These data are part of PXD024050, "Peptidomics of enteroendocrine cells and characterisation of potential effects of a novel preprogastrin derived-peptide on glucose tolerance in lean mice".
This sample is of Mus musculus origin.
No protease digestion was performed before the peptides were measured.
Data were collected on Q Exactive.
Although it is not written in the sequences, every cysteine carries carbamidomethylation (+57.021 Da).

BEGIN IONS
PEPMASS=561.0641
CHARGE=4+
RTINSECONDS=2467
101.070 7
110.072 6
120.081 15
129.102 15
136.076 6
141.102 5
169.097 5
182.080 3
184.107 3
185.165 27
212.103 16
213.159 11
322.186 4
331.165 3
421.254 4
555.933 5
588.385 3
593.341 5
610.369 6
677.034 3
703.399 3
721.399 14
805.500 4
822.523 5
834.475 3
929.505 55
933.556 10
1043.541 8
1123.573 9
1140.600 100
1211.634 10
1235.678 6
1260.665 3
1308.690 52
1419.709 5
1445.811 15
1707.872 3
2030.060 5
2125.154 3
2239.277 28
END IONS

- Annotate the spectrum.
  588.385	y5
703.399	y6 +D
929.505	y8 +PE
1043.541	y9 +N
1140.600	y10 +P
1211.634	y11 +A
1308.690	y12 +P
1707.872	y16
677.034	y19³⁺ +LAH
213.159	b2 +VI
805.500	b8
933.556	b9 +Q
1123.573	y10-NH3
1419.709	y13-NH3
2125.154	y20-NH3
185.165	a2
141.102	internal PA-CO
169.097	internal PA
184.107	internal PN-CO
212.103	internal PN
322.186	internal LAH
421.254	internal LAHV
101.070	Imm-Q
110.072	Imm-H

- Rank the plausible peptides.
  #1 VILAHVTAQPAPNPEDLKRAT | 0.99

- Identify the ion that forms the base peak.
  The identity of the m/z 1140.600 peak is y10: the last 10 residues (PNPEDLKRAT), charge 1+.